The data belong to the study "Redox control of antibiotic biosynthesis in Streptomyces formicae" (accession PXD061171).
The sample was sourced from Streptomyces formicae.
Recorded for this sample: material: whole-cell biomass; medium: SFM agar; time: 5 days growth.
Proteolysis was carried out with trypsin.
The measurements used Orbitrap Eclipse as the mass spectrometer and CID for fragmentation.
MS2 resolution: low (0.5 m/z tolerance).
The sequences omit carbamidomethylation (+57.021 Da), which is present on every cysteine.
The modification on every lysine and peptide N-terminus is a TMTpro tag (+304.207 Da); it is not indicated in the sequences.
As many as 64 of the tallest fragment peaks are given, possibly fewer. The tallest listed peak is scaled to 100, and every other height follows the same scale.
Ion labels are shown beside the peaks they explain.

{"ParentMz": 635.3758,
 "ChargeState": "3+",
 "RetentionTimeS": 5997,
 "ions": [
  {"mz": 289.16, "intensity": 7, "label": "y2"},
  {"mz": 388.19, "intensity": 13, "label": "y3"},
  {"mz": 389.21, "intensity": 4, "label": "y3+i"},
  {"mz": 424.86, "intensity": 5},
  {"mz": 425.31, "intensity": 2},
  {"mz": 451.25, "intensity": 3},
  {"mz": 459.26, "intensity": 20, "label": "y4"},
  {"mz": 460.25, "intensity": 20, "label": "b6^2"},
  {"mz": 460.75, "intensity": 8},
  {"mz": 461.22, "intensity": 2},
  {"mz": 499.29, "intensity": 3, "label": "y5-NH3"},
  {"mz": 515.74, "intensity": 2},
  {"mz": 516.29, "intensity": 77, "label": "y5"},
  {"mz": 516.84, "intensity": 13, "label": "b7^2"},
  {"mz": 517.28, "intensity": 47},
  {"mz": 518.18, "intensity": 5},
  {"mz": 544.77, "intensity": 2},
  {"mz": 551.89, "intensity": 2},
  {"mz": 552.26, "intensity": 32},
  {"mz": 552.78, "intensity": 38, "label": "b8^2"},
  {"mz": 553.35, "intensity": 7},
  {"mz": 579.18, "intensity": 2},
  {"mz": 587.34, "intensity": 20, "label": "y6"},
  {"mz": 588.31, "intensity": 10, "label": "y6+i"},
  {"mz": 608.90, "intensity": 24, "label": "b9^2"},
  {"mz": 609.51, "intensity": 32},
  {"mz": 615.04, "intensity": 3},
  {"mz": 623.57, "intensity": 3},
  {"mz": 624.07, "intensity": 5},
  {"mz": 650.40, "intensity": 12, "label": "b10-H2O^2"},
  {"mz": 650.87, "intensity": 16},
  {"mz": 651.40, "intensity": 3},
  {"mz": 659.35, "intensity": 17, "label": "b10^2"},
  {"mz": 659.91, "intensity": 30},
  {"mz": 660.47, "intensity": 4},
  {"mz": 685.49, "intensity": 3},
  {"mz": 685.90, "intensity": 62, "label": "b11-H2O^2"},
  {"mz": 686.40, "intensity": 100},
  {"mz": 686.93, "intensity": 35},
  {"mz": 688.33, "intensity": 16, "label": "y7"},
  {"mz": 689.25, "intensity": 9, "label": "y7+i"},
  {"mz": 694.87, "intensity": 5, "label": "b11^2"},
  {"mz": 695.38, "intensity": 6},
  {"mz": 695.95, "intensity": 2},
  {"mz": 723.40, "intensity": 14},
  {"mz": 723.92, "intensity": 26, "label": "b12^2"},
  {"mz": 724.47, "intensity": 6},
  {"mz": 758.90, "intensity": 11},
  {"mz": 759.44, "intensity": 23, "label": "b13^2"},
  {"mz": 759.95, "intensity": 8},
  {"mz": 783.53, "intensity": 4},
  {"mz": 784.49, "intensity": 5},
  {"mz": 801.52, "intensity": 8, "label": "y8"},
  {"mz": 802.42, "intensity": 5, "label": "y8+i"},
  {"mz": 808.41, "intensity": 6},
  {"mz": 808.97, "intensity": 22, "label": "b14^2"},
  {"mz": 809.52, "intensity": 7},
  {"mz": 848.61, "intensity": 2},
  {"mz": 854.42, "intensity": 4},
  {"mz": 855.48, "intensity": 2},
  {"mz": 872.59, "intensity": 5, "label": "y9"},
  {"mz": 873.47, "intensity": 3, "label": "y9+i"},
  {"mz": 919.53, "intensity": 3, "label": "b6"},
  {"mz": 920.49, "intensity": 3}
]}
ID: TTLVEALALTAGAVNR (confident)
Modifications: only the fixed ones
Precursor error: -0.4 ppm
Explained intensity: 52%
Protein match: Translation elongation factor G-related protein (KY5_1312, A0A291Q3J0)
Organism: Streptomyces formicae
Order not shown by the fragments: T1-A6, N15-R16